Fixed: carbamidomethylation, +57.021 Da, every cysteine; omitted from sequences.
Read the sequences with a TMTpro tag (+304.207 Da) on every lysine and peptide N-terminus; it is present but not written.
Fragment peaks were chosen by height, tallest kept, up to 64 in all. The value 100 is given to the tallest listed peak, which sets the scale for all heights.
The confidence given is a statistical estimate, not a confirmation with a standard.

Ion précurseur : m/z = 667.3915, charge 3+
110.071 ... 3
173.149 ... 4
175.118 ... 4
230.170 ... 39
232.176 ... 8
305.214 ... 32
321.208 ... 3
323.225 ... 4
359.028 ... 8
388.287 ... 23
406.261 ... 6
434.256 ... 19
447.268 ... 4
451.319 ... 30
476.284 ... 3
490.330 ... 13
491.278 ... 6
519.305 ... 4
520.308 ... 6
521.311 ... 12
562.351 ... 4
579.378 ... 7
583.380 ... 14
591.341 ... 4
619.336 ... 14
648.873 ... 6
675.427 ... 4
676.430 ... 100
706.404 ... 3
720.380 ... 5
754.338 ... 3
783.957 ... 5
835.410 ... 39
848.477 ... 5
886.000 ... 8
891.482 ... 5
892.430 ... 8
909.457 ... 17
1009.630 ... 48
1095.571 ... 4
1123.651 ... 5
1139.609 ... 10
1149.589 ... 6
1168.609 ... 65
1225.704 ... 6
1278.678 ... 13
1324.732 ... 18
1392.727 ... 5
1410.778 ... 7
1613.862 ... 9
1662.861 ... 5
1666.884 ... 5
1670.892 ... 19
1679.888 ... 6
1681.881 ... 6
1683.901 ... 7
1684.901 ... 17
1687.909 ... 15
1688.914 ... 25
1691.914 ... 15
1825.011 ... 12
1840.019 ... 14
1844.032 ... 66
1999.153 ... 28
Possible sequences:
  EGQTDGKPQK (0.99)
PTMs: only the fixed ones; Calculated mass: 1999.1520 Da; Intensity explained: 34%; Cleavages seen: 9 of 9; Protein's organism: Mus musculus; Order taken from the database: none
Identified fragments: 305.214: cleaved tag, 406.261: a1+, 434.256: b1+, 451.319: y1+, 491.278: b2+, 562.351: y2-NH3+, 579.378: y2+, 583.380: y5++, 591.341: a3+, 619.336: b3+, 676.430: y3+, 706.404: int(TDGK), 720.380: b4+, 783.957: y9++, 835.410: b5+, 892.430: b6+, 1324.732: b7+

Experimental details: The biological source of the sample is Mus musculus. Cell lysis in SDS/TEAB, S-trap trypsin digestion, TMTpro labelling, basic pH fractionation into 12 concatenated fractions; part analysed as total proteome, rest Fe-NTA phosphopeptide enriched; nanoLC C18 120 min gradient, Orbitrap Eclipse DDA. Conditions of this sample: material: chondrocytes; extract: total protein (unenriched); fraction: 03. The protease here was trypsin.